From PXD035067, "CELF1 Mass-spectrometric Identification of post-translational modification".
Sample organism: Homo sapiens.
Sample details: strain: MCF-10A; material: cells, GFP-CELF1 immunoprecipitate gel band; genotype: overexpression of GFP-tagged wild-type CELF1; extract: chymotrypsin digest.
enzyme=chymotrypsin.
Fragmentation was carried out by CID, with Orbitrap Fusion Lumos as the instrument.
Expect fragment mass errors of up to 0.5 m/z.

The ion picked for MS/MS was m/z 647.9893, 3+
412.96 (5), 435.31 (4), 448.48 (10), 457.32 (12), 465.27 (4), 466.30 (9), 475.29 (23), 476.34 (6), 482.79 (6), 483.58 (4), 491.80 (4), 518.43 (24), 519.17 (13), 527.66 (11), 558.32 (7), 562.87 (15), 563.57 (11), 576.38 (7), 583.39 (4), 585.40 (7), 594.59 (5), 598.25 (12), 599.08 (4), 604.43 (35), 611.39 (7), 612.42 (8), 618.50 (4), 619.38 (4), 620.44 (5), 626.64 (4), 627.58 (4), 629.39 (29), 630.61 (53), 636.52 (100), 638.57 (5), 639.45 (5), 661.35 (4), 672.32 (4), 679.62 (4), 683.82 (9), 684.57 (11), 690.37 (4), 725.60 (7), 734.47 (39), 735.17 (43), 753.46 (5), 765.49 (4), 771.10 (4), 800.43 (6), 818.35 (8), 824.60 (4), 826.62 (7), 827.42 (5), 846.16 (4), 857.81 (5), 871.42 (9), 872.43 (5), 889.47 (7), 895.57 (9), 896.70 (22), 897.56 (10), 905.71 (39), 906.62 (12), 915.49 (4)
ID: QNLAALAAAASAAQNTPSGTN
P(correct): 0.90
Mods: none; Error: -4.7 ppm; Explained intensity: 36%; Cleavages seen: 10 of 20; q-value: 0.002; Protein's organism: Homo sapiens; Measured neutral mass: 1940.946 Da; Cleavage: one end was not made by the enzyme
Matched peaks: 734.47 [b16++], 905.71 [b20++], 518.43 [b12-H2O++], 475.29 [y5], 896.70 [b20-H2O++], 562.87 [b13++], 457.32 [y5-H2O], 527.66 [b12++], 448.48 [b10++], 683.82 [b15++], 871.42 [y9-H2O], 895.57 [b10], 818.35 [y8], 611.39 [b6], 889.47 [y9], 576.38 [y6], 476.34 [y5 isotope], 753.46 [b8], 824.60 [b9], 690.37 [y7]